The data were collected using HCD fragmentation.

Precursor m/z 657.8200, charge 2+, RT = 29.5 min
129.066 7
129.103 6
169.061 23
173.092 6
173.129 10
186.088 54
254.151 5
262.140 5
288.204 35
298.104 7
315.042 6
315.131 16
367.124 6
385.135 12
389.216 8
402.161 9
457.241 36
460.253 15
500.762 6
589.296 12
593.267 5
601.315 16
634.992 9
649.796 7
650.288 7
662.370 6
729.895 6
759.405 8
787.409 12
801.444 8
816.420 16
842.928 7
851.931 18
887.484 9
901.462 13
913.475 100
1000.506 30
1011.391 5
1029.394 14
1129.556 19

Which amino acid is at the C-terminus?
It is lysine (K).

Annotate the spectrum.
129.07 -> int AG, 129.10 -> y1-H2O, 169.06 -> b2-NH3, 186.09 -> b2, 298.10 -> b3-NH3, 315.13 -> b3, 385.14 -> b4-NH3, 389.22 -> y4, 402.16 -> b4, 457.24 -> y10(2+), 460.25 -> y5, 500.76 -> y11(2+), 589.30 -> y6, 759.41 -> y8, 816.42 -> y9, 913.48 -> y10, 1000.51 -> y11, 1129.56 -> y12

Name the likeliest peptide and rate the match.
GQESPGGLEAGNAK, probability 0.99

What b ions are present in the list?
b2, b3 and b4.

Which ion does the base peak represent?
m/z 913.475, ion y10, the last 10 residues (PGGLEAGNAK), charge 1+.